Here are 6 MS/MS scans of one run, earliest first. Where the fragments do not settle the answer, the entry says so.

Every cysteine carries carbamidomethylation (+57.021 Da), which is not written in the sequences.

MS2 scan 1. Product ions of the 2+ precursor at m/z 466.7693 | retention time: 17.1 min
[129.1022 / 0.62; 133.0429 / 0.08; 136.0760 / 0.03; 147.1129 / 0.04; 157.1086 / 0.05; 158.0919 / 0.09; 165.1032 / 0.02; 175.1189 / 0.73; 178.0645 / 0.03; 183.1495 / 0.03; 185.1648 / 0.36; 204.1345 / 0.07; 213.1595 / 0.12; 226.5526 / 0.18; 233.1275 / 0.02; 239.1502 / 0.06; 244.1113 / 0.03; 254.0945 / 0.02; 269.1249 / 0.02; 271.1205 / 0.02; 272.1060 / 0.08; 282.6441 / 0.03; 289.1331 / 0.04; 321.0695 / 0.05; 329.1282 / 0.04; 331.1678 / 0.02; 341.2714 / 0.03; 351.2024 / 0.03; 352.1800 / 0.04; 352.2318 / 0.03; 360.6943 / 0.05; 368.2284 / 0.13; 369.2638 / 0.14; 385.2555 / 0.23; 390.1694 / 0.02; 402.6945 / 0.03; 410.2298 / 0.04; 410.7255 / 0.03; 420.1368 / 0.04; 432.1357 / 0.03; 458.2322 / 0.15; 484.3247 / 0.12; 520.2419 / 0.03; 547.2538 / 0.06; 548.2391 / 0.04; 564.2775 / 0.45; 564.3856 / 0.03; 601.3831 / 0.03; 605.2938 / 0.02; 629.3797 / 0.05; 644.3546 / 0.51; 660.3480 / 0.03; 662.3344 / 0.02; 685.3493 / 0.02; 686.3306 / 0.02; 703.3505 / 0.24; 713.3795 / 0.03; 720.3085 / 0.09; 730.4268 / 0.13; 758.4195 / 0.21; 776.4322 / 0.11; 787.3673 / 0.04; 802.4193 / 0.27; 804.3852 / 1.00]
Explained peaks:
y1 +R: 175.12
y4 +PYE: 564.28
y4++: 282.64
y5++ +R: 360.69
y6++ +V: 410.23
b2 +IV: 213.16
b3 +R: 369.26
b5 +PY: 629.38
b6 +E: 758.42
y1-H2O: 157.11
y1-NH3: 158.09
y4-NH3: 547.25
y5-NH3: 703.35
y5-NH3++: 352.18
y6-NH3: 802.42
b3-NH3: 352.23
a2: 185.16
a3: 341.27
a5: 601.38
a6: 730.43
internal PYE: 390.17
Imm-Y: 136.08
Putative peptide: IVRPYER, moderate
Measured neutral mass: 931.524 Da

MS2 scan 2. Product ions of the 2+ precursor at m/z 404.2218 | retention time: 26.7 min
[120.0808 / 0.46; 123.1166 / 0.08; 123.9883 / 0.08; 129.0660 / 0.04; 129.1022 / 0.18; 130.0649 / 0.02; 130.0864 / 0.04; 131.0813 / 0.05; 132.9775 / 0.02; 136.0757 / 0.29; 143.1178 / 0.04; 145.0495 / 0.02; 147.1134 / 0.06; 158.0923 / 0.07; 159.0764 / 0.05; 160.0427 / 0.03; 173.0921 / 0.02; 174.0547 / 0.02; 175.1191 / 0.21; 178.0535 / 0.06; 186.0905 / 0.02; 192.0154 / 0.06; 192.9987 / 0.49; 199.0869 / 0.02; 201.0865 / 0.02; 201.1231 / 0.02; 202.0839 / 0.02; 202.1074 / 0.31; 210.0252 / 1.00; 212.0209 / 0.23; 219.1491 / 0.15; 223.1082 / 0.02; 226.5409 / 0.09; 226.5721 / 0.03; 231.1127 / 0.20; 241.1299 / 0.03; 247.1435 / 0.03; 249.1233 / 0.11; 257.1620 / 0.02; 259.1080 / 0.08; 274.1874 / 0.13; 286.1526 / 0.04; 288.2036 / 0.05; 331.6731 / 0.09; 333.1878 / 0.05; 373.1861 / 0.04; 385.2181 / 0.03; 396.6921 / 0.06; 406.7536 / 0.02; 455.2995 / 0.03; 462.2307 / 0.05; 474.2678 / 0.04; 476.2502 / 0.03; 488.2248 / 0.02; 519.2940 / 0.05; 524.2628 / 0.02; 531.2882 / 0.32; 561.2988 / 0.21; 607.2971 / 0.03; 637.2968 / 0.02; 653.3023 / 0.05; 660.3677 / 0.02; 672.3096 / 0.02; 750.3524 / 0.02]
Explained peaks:
y1 +R: 175.12
y3 +GT: 333.19
y4 +E: 462.23
y5 +V: 561.30
y6 +V: 660.37
b2 +FV: 247.14
y1-NH3: 158.09
y4-NH3++: 223.11
a2: 219.15
Imm-F: 120.08
Putative peptide: FVVEGTR, moderate
Measured neutral mass: 806.429 Da

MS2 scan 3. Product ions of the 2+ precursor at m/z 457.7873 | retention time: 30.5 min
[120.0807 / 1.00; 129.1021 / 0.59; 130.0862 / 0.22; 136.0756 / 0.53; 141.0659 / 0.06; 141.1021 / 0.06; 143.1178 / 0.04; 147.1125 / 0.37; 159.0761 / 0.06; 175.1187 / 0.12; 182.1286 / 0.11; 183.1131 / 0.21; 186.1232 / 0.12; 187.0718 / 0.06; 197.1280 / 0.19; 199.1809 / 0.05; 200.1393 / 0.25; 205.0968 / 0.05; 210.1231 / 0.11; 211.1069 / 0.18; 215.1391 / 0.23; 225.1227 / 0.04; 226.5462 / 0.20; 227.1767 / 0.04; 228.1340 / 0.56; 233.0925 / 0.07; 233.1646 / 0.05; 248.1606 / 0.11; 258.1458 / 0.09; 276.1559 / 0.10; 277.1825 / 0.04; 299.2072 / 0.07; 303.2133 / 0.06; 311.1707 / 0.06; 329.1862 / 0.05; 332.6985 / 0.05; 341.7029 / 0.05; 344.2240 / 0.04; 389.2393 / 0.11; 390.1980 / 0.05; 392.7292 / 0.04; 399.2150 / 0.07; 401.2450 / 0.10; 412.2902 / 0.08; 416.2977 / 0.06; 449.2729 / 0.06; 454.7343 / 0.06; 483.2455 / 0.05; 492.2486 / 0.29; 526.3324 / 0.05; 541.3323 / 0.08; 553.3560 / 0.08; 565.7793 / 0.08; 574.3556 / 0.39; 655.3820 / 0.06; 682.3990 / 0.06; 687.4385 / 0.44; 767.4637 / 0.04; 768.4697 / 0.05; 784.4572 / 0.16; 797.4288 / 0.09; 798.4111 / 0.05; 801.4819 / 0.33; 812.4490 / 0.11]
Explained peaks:
y1 +K: 147.11
y5: 574.36
y6 +L: 687.44
y6++: 344.22
b2 +QV: 228.13
b6: 655.38
y1-H2O: 129.10
y1-NH3: 130.09
b2-H2O: 210.12
b2-NH3: 211.11
a2: 200.14
p-NH3++: 449.27
Putative peptide: QVLSNLLK, low
Measured neutral mass: 913.560 Da

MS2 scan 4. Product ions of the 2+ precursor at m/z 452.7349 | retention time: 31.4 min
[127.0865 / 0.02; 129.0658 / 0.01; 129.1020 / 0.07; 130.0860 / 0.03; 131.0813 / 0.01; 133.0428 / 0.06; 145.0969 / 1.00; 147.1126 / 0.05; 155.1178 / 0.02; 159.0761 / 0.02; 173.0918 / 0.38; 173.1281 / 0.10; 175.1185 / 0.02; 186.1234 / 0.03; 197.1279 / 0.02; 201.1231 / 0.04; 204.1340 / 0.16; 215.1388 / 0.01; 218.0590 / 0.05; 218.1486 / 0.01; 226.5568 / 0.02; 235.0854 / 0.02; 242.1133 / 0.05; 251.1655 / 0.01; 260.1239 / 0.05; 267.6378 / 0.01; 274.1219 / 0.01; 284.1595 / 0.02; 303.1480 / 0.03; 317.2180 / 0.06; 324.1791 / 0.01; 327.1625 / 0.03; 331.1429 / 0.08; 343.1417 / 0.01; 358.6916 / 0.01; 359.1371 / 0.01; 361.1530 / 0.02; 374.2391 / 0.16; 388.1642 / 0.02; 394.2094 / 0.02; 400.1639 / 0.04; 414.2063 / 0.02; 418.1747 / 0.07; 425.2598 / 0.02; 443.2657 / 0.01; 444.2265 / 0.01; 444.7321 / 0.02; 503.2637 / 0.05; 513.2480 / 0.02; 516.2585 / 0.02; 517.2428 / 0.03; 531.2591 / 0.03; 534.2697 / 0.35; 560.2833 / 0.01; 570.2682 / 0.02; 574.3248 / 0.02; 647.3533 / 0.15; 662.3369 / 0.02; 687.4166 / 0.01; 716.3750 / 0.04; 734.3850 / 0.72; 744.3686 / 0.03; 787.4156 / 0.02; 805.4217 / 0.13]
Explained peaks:
y1 +K: 147.11
y2 +A: 218.15
y3 +V: 317.22
y6 +EES: 662.34
y1-H2O: 129.10
y1-NH3: 130.09
y2-NH3: 201.12
y5-NH3: 516.26
a2: 215.14
p-NH3++: 444.23
Putative peptide: EIEESVAK, low; alternatively ELSDELAK, very low
The fragments do not clearly separate these candidates.
Measured neutral mass: 903.455 Da

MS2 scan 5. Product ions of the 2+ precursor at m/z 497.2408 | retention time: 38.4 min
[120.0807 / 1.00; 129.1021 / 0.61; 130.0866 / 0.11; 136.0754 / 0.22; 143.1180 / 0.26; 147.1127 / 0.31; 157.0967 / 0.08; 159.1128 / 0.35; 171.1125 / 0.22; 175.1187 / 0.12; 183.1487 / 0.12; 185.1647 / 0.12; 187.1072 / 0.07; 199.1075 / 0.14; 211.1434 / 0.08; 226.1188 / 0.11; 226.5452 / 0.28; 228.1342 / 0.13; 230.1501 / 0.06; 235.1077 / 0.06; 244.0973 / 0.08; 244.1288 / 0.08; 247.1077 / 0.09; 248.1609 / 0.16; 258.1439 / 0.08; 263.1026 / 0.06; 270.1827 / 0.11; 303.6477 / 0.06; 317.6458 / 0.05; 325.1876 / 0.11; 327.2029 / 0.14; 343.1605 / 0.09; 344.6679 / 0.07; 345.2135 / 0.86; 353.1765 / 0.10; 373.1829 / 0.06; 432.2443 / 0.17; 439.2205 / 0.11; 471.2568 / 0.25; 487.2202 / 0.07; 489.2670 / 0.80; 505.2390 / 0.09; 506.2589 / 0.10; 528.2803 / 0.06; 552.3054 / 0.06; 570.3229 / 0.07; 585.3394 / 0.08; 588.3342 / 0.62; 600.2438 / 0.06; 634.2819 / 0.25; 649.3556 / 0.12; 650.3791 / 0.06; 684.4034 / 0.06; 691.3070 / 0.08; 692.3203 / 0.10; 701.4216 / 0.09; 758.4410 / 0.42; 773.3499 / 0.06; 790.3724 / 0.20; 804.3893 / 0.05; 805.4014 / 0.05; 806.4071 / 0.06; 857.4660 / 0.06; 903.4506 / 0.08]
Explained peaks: nothing assigned
Putative peptide: none found
Measured neutral mass: 992.467 Da
Several fragments fit a peptide of similar m/z: FDKNEVGLVGSPTK [z=3] - y1 147.11, y2 248.16, b2 263.10, y3 345.21, y4 432.24, y5 489.27, b4 505.24, y6 588.33, b5 634.28, y7 701.42, y8 758.44, b7 790.37

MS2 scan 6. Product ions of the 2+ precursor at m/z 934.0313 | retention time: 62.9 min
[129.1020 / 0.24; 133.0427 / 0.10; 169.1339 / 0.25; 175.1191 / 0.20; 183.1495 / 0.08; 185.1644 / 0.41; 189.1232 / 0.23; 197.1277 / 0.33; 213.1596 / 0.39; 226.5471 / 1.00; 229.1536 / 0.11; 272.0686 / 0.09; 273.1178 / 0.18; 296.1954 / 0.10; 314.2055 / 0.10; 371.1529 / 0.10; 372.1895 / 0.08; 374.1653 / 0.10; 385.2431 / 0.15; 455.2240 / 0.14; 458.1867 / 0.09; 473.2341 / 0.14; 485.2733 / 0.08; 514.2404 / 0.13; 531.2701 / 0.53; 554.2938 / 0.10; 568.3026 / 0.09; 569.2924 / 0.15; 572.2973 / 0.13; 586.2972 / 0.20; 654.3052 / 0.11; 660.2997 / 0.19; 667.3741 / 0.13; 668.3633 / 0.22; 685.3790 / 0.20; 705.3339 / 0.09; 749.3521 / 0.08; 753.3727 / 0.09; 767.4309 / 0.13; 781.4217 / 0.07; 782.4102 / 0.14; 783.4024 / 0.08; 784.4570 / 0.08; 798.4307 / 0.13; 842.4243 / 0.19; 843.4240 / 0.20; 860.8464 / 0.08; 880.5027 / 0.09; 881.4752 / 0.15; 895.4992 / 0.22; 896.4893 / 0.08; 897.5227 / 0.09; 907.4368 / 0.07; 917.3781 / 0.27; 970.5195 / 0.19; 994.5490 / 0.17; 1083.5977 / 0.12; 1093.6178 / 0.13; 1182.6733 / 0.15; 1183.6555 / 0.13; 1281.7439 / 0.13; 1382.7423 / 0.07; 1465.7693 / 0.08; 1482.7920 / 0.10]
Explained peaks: nothing assigned
Putative peptide: unknown
Measured neutral mass: 1866.048 Da

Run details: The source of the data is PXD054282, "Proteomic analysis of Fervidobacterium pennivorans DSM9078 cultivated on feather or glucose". Taxonomy: Fervidobacterium pennivorans DSM 9078. The sample: strain: DSM 9078; genome: CP003260. The sample was digested using trypsin. Tandem mass spectra were obtained on Orbitrap Exploris 480.